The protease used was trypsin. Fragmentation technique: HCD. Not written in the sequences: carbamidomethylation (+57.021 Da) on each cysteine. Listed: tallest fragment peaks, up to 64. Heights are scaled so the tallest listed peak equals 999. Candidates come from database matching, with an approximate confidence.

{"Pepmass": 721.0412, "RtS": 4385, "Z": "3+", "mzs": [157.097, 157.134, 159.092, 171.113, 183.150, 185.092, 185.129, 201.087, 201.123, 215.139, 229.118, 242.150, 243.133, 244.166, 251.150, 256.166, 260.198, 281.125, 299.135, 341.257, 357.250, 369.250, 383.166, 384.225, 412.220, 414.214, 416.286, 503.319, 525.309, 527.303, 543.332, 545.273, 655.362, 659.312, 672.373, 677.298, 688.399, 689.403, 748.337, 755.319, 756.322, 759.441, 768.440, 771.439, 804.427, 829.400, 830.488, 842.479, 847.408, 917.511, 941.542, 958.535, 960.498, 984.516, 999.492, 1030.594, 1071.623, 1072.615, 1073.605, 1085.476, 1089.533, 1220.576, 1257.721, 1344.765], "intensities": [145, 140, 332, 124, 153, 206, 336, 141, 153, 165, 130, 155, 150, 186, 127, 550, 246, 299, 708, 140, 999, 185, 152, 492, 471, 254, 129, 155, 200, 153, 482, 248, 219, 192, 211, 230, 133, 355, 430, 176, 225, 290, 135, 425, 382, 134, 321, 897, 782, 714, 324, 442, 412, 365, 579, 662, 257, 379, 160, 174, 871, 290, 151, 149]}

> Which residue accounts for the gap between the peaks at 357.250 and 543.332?
The spacing comes out at 186.082. That corresponds to tryptophan (W), residue mass 186.079.

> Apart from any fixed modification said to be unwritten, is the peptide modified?
No reportable modification.

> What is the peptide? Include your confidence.
AADGPHQAVLEMVAVEWPLK [very high]

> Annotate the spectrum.
159.092 is immonium W; 260.198 is y2; 357.250 is y3; 543.332 is y4; 545.273 is b11++; 672.373 is y5; 677.298 is b7; 748.337 is b8; 771.439 is y6; 829.400 is b9-H2O; 842.479 is y7; 847.408 is b9; 941.542 is y8; 960.498 is b10; 999.492 is b19-NH3++; 1089.533 is b11; 1220.576 is b12
Probable co-eluting peptide: YIHLQLTDIQYSASHIPQSEQWPK (4+), giving 244.166 is y2; 414.214 is b3; 527.303 is b4; 655.362 is b5; 768.440 is b6; 984.516 is b8